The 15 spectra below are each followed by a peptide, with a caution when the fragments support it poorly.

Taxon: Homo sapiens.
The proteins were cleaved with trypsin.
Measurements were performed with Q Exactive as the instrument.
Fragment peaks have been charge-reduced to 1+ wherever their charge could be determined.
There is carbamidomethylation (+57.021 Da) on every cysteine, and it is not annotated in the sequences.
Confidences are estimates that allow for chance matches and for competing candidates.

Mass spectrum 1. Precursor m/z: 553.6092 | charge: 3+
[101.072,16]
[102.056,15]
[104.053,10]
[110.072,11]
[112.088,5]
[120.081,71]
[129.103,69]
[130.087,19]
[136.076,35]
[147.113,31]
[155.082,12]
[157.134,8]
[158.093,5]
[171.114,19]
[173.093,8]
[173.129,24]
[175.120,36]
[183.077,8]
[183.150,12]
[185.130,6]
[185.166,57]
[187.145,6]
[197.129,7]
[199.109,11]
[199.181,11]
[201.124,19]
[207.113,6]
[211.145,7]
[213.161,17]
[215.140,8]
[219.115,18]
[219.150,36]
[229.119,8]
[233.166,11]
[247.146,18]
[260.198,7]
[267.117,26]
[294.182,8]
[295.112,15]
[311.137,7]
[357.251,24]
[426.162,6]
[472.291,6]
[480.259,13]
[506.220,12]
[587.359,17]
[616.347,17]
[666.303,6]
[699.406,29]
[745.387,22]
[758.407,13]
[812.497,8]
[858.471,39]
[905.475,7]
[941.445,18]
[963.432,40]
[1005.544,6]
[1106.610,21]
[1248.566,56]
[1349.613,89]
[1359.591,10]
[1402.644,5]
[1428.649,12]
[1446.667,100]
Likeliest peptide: LVPTGLDFGQEGFTR + a sodium ion in place of a proton (+21.982 Da) (site open) [0.40]
Observed mass: 1657.806 Da
Peak labels:
y13	1446.667
y12	1349.613
Imm-F	120.081
a2	185.166
y11	1248.566
y8	963.432
y1	175.120
b2	213.161
Imm-Q	101.072
y4	480.259
y13-H2O	1428.649
y12-H2O++	666.303
Imm-R-NH3	112.088
y1-NH3	158.093

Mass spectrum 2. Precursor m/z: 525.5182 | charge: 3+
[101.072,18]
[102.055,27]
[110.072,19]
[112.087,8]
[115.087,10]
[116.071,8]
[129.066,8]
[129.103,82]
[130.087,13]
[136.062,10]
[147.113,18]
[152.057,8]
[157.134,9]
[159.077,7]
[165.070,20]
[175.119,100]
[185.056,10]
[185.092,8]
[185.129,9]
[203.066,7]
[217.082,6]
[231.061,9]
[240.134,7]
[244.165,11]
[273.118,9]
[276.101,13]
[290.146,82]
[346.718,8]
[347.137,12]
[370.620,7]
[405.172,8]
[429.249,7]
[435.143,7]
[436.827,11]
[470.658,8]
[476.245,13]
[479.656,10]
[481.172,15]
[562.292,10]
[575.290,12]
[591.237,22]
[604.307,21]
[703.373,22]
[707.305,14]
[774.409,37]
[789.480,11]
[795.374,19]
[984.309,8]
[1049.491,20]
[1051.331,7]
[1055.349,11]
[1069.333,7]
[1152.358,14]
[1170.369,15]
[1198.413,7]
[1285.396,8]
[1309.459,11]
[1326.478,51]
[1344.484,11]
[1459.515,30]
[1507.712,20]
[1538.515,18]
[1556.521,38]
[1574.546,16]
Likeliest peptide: DDEKEAEEGEDDR + a calcium ion in place of two protons (+37.947 Da) (site open) [0.90]
Observed mass: 1573.533 Da
Peak labels:
y1	175.119
y2	290.146
y11-H2O	1326.478
y12	1459.515
Imm-E	102.055
y5	591.237
precursor	1574.546
b10	1170.369
b10-H2O	1152.358
y11	1344.484
y8++	479.656
b2	231.061
y2-NH3	273.118
b8	984.309
Imm-R-NH3	112.087
b11	1285.396
y3	405.172
y9-H2O	1069.333
y10-NH3	1198.413
a2	203.066

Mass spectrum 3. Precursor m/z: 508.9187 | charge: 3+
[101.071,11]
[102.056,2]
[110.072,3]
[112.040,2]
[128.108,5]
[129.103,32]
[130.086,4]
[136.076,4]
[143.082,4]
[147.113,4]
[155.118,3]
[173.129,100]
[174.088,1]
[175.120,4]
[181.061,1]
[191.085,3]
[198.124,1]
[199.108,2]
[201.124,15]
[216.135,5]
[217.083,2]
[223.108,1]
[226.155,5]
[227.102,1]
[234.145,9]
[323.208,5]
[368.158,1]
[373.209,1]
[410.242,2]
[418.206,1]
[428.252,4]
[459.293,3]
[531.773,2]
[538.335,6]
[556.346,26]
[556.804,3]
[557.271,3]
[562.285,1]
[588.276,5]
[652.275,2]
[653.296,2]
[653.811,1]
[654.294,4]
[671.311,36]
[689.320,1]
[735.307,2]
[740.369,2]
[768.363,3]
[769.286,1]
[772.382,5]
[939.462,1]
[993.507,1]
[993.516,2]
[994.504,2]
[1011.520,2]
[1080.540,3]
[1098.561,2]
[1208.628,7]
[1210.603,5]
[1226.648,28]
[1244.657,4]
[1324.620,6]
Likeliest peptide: TVNSTRET(+79.97)PPKSK [0.85] / TVNST(+79.97)RETPPKSK [0.10] / TVNS(+79.97)TRETPPKSK [0.05]
Same sequence; the site is what is uncertain.
Molecular formula: C60H106N19O25P
Matched intensity: 63%
Backbone bonds with an ion: 6 of 12
Source protein: Heterochromatin protein 1-binding protein 3 (HP1BP3, Q5SSJ5)
Residues: 44-56
Species: Homo sapiens
Observed mass: 1523.734 Da
Residues the ladder does not order: T1-V2, N3-S4, T5-T8, P10-K11
Peak labels, taking the likeliest candidate:
a2	173.129
y1-H2O	129.103
y11-H3PO4	1226.648
y5	556.346
b2	201.124
y2	234.145
y5-H2O	538.335
y11	1324.620
internal PPK	323.208
y2-H2O	216.135
internal PK	226.155
y1	147.113
y1-NH3	130.086
y4	459.293
y10-H3PO4++	556.804
Imm-E	102.056
internal PPKS	410.242
y11-H2O++	653.811
y9++	562.285

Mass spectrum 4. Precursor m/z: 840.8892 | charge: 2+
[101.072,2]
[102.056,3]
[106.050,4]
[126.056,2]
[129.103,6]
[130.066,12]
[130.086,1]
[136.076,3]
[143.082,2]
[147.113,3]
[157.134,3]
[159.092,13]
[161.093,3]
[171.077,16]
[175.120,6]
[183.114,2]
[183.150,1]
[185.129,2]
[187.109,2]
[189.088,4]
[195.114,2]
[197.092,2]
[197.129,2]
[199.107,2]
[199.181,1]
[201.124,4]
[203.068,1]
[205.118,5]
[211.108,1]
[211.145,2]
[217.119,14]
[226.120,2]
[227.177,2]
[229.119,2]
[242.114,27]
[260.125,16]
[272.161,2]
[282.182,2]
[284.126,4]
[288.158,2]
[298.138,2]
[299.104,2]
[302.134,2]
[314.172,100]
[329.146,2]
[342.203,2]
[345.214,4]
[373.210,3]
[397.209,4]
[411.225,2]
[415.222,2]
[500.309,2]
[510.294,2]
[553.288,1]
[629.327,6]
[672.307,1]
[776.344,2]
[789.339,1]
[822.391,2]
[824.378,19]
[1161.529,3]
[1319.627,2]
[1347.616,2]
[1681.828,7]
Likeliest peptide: TSALSDETKNNWEVS [0.99]
Molecular formula: C70H109N19O29
Matched intensity: 30%
Backbone bonds with an ion: 7 of 14
Source protein: DNA-dependent protein kinase catalytic subunit (PRKDC, P78527)
Residues: 802-816
Species: Homo sapiens
Observed mass: 1679.764 Da
Residues the ladder does not order: T1-S2, S5-N11
Peak labels:
b3-H2O	242.114
b3	260.125
b2-H2O	171.077
Imm-W	159.092
y2	205.118
b2	189.088
a4	345.214
y1	106.050
b11	1161.529
a2	161.093
b4	373.210
Imm-E	102.056
b12	1347.616
a12	1319.627
internal SAL	272.161
y2-H2O	187.109

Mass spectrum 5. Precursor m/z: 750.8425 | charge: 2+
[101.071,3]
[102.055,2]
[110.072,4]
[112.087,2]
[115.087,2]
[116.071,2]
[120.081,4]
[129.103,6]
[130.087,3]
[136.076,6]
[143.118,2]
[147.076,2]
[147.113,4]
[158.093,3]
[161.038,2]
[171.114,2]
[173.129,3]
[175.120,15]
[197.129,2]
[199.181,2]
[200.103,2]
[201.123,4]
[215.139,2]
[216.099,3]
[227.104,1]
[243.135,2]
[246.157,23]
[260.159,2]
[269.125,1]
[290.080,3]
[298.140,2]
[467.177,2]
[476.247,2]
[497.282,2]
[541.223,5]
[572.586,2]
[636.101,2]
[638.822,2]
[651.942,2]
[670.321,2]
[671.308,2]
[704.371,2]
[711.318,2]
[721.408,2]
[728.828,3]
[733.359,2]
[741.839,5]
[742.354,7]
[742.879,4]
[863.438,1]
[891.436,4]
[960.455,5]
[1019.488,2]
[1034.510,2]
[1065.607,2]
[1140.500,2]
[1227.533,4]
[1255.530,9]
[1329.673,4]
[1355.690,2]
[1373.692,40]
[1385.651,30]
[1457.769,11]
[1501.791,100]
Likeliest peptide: DSLENTLTETEAR and a sodium ion in place of a proton (+21.982 Da), position not fixed by the fragments [0.30]
Observed mass: 1499.670 Da
Peak labels:
y12	1385.651
y2	246.157
y1	175.120
b11	1255.530
precursor-H2O++	741.839
a11	1227.533
y1-NH3	158.093
y4	476.247
Imm-E	102.055
Imm-R-NH3	112.087
y9	1034.510
b3-H2O	298.140
b4	467.177

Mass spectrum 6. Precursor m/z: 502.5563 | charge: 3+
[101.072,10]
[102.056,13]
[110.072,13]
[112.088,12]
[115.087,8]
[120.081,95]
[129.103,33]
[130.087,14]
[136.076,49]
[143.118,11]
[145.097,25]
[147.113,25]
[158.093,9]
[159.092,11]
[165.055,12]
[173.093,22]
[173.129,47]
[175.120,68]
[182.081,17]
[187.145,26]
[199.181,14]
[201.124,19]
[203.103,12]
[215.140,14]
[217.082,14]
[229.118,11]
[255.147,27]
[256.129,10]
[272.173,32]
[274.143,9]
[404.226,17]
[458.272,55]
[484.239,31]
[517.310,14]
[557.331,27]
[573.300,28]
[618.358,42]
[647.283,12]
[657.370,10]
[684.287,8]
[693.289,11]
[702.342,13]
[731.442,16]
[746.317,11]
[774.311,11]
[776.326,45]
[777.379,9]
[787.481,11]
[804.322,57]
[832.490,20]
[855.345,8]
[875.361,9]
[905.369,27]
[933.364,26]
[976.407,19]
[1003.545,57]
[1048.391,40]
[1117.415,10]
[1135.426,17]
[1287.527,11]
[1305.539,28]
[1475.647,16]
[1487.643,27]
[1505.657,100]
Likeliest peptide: SLGPPQGEEDSVPR and a calcium ion in place of two protons (+37.947 Da), position not fixed by the fragments [0.90]
Source protein: DNA-dependent protein kinase catalytic subunit (PRKDC, P78527)
Residues: 2107-2120
Species: Homo sapiens
Observed mass: 1504.647 Da
Peak labels:
precursor	1505.657
y1	175.120
b8	804.322
y4	458.272
a2	173.129
a8	776.326
b10	1048.391
y2	272.173
y5	573.300
y12	1305.539
y2-NH3	255.147
a9	905.369
b9	933.364
b2	201.124
b11	1135.426
y6	702.342
Imm-E	102.056
Imm-R-NH3	112.088
y12-H2O	1287.527
b11-H2O	1117.415
Imm-Q	101.072
y1-NH3	158.093

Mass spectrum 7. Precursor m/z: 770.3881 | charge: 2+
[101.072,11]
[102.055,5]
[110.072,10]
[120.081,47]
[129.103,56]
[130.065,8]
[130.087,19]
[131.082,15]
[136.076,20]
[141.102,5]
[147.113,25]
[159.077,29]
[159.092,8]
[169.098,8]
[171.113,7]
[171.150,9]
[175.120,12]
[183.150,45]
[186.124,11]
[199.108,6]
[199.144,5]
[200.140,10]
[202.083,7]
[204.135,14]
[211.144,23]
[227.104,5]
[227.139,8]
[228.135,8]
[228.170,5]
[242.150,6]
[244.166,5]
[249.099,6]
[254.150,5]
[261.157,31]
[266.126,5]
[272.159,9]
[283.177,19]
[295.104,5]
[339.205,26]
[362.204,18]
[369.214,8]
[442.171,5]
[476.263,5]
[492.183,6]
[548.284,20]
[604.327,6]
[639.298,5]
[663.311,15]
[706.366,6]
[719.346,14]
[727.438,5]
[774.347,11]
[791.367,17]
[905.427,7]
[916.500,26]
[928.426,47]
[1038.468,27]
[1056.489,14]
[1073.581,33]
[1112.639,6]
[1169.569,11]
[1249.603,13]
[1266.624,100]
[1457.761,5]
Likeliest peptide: GAFSNFPISEETIK [0.60]
Observed mass: 1538.762 Da
Peak labels:
y1-H2O	129.103
Imm-F	120.081
y8	916.500
y1	147.113
y1-NH3	130.087
a2	101.072
y6	706.366
Imm-E	102.055

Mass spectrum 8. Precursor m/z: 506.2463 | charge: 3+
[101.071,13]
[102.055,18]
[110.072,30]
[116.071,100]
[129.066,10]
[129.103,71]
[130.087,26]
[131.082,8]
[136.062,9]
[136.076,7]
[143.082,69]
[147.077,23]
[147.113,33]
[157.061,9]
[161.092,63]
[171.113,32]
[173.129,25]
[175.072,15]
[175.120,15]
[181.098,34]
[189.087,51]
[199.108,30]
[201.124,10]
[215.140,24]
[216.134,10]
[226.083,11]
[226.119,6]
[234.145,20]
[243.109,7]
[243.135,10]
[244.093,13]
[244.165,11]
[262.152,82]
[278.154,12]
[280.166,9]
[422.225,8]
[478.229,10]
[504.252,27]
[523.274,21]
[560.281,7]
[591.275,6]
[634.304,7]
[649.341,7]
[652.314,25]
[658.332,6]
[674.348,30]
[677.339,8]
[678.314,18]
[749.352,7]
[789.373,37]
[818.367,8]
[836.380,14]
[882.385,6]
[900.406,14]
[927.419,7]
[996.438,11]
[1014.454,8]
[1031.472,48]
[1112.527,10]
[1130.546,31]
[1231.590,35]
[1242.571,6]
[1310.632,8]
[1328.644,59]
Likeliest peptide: STPTVNQHETSTSK [0.99]
Molecular formula: C61H101N19O26
Matched intensity: 47%
Backbone bonds with an ion: 10 of 13
Source protein: Pericentriolar material 1 protein (PCM1, Q15154)
Residues: 794-807
Species: Homo sapiens
Observed mass: 1515.717 Da
Residues the ladder does not order: S1-T2, N6-Q7, S11-T12
Peak labels:
y1-H2O	129.103
a2	161.092
y12	1328.644
b2	189.087
y9	1031.472
y7	789.373
y11	1231.590
y1	147.113
y10	1130.546
Imm-H	110.072
y1-NH3	130.087
y6	652.314
y5	523.274
y2	234.145
Imm-E	102.055
y8-NH3	900.406
Imm-Q	101.071
y10-H2O	1112.527
y2-H2O	216.134
internal PTVNQH	677.339
y12-H2O	1310.632
y4	422.225
y9-NH3	1014.454
y6-H2O	634.304

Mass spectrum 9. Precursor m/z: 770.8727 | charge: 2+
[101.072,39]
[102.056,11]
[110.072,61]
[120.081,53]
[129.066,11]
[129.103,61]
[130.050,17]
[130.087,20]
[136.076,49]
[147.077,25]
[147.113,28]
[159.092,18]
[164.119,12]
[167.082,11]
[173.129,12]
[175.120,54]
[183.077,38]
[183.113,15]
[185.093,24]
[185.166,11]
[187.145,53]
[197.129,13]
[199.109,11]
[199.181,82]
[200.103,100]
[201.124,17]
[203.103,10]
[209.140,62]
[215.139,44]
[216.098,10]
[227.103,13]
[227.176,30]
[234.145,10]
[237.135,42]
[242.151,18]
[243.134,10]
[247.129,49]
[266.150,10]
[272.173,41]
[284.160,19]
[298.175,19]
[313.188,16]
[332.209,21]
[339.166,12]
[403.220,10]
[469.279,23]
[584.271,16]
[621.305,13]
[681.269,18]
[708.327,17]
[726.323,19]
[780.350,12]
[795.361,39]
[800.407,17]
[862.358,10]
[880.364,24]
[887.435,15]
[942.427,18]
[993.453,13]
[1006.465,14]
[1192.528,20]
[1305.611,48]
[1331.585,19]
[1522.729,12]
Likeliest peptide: AQLSDYSDIVTTLD [0.80]
Observed mass: 1539.731 Da
Peak labels:
b2	200.103
Imm-Y	136.076
y2	247.129
Imm-Q	101.072
b2-NH3	183.077
b8	880.364
b3	313.188
b9	993.453
b8-H2O	862.358

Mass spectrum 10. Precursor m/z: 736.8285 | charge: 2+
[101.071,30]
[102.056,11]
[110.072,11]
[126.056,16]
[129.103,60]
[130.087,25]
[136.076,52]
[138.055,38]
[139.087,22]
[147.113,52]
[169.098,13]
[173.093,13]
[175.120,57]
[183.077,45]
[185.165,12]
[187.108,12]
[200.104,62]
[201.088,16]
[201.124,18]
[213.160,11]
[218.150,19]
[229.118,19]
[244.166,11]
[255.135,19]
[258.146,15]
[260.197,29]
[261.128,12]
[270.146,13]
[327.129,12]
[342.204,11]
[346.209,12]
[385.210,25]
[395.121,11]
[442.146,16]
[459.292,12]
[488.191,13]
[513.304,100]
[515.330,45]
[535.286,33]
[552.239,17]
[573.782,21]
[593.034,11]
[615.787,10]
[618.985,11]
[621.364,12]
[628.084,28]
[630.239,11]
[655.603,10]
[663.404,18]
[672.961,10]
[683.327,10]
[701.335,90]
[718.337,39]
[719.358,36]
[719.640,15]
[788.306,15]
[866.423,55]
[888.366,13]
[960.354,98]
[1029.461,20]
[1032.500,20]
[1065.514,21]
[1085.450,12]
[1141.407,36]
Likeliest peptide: GDATVSYEDPPTAK with a sodium ion in place of a proton (+21.982 Da); the site is not settled [0.40]
Observed mass: 1471.642 Da
Peak labels:
y5	513.304
b9	960.354
y1-H2O	129.103
Imm-Y	136.076
y1	147.113
y1-NH3	130.087
y9	1029.461
y2	218.150
y2-NH3	201.124
internal PTA	270.146
b4-H2O	327.129

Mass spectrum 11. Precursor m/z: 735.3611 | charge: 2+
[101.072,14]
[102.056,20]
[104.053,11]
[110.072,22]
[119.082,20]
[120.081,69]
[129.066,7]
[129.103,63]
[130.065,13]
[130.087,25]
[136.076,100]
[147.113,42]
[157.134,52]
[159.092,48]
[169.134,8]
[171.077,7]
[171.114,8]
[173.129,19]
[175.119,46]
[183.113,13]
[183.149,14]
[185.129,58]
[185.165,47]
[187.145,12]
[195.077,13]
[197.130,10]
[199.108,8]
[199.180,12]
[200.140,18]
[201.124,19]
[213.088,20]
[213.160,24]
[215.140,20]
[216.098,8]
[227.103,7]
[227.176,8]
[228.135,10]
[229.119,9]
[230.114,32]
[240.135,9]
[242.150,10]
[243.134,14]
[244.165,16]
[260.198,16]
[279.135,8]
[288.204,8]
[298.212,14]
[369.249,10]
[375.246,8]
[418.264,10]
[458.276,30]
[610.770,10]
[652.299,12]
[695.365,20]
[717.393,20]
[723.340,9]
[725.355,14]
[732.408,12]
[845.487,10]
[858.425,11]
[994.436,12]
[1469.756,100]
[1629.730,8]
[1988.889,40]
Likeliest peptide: TQMM(+15.99)DLELAMLR isolated at M+2 [0.60] / TQM(+15.99)MDLELAMLR isolated at M+2 [0.05]
Same sequence; the site is what is uncertain.
Observed mass: 1468.708 Da (M+2 peak)
Peak labels, taking the likeliest candidate:
y1	175.119
b2	230.114
Imm-E	102.056
b2-NH3	213.088
Imm-Q	101.072
precursor-H2O++	725.355
y6	732.408
Imm-M	104.053
y7	845.487
y2	288.204

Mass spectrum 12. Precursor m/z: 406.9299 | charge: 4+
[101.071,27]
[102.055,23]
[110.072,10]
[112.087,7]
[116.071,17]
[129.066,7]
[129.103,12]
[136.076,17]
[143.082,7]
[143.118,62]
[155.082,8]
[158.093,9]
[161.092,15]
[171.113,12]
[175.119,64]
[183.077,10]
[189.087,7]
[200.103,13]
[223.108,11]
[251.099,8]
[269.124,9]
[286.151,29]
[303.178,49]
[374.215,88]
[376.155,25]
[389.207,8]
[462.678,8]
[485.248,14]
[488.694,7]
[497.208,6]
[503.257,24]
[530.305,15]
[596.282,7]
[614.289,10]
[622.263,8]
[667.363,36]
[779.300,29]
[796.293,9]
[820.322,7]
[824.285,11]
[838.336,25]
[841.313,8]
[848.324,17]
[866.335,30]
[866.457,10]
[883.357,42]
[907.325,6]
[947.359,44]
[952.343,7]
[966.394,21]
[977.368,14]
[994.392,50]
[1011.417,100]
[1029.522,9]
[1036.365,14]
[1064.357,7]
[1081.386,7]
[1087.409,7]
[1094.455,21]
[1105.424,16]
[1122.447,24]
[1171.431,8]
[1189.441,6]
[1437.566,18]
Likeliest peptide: AVQAQGGESQQEAQR and a calcium ion in place of two protons (+37.947 Da), position not fixed by the fragments [0.90]
Source protein: Nuclear mitotic apparatus protein 1 (NUMA1, Q14980)
Residues: 1574-1588
Species: Homo sapiens
Observed mass: 1623.690 Da
Peak labels:
y3	374.215
y1	175.119
a2	143.118
b10	994.392
y2	303.178
b9	866.335
b8	779.300
y2-NH3	286.151
Imm-Q	101.071
a9	838.336
b11	1122.447
y4	503.257
Imm-E	102.055
a10	966.394
a11	1094.455
y13-NH3	1437.566
b9-H2O	848.324
b11-NH3	1105.424
y4-H2O	485.248
b10-NH3	977.368
internal QA	200.103
b2	171.113
y5-NH3	614.289
y1-NH3	158.093
Imm-R-NH3	112.087

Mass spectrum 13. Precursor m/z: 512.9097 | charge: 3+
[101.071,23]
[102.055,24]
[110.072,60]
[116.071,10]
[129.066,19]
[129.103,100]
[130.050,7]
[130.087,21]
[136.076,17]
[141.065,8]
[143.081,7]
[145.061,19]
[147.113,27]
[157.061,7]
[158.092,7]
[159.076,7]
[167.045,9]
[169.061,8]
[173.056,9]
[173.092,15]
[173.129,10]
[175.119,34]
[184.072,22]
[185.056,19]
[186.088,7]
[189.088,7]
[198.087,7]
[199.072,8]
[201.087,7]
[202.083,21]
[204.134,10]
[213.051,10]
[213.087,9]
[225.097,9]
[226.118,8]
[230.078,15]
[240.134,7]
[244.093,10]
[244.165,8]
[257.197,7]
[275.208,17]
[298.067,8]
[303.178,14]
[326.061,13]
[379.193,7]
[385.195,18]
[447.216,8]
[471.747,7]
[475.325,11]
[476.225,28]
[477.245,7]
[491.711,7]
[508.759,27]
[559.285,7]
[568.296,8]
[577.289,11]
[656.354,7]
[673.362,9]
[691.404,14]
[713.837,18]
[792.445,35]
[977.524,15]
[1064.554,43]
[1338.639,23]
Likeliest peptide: NDN(+0.98)GASGQTSESIKK [0.90]
Molecular formula: C60H101N19O28
Matched intensity: 40%
Backbone bonds with an ion: 9 of 14
Source protein: SAFB-like transcription modulator (SLTM, Q9NWH9)
Residues: 528-542
Species: Homo sapiens
Observed mass: 1535.707 Da
Residues the ladder does not order: N1-D2, N3-G4, G7-Q8, S10-E11, S12-I13
Peak labels:
y1-H2O	129.103
y10	1064.554
y7	792.445
y1	147.113
Imm-E	102.055
Imm-Q	101.071
y1-NH3	130.087
a2	202.083
y2	275.208
y9	977.524
b2	230.078
y6	691.404
y4	475.325
b2-NH3	213.051
internal N(+0.98)GA	244.093
y11++	568.296
y2-H2O	257.197

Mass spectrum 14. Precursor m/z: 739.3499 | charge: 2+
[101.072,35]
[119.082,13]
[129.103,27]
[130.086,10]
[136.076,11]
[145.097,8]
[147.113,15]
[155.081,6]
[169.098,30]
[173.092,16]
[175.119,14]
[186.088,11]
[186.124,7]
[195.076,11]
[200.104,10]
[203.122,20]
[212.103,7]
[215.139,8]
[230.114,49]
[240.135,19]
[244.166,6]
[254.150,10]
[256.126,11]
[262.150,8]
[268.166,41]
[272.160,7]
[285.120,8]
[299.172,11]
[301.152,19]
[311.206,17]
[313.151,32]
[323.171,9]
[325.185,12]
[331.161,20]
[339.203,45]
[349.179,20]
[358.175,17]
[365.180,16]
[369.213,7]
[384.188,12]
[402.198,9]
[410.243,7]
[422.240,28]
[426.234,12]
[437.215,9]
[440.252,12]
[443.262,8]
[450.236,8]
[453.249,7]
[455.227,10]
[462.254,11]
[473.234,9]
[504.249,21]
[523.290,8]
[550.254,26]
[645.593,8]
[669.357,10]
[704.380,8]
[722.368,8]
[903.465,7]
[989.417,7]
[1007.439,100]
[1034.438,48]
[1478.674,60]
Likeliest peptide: TAQGLPGTSN(+0.98)SNSSR [0.85] / TAQGLPGTSNSN(+0.98)SSR [0.10]
Same sequence; the site is what is uncertain.
Molecular formula: C57H96N20O26
Matched intensity: 32%
Backbone bonds with an ion: 8 of 14
Source protein: Ubiquitin carboxyl-terminal hydrolase 36 (USP36, Q9P275)
Residues: 549-563
Species: Homo sapiens
Observed mass: 1476.685 Da
Residues the ladder does not order: T1-A2, P6-N10, S11-N12
Peak labels, taking the likeliest candidate:
y10	1007.439
internal GLP	268.166
Imm-Q	101.072
y5	550.254
y3	349.179
b3	301.152
b4	358.175
b2	173.092
y1	175.119
internal GLPG	325.185
internal QGL	299.172
a2	145.097
y2	262.150
b5-H2O	453.249
internal LPGT	369.213
y10-H2O	989.417
b2-H2O	155.081

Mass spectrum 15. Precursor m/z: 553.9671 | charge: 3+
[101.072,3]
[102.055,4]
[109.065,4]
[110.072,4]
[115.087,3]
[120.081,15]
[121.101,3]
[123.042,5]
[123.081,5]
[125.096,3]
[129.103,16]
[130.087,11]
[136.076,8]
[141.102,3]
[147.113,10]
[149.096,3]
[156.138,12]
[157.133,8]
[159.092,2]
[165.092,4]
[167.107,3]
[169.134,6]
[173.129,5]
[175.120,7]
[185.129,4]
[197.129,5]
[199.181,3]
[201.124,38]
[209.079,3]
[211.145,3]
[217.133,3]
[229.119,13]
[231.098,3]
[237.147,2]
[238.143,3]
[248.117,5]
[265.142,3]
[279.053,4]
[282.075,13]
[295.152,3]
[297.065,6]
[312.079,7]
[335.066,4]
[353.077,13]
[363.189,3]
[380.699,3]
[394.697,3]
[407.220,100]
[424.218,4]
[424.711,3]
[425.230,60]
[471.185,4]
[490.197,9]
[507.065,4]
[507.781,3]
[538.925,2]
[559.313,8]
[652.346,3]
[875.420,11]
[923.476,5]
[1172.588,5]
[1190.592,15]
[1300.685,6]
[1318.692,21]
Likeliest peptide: DLLPVAVEILPVSEK with a calcium ion in place of two protons (+37.947 Da); the site is not settled [0.40]
Observed mass: 1658.879 Da
Peak labels:
a2	201.124
y12	1318.692
y1-H2O	129.103
b2	229.119
b8	875.420
y1-NH3	130.087
y1	147.113
y5	559.313
y12-H2O	1300.685
Imm-E	102.055
y3	363.189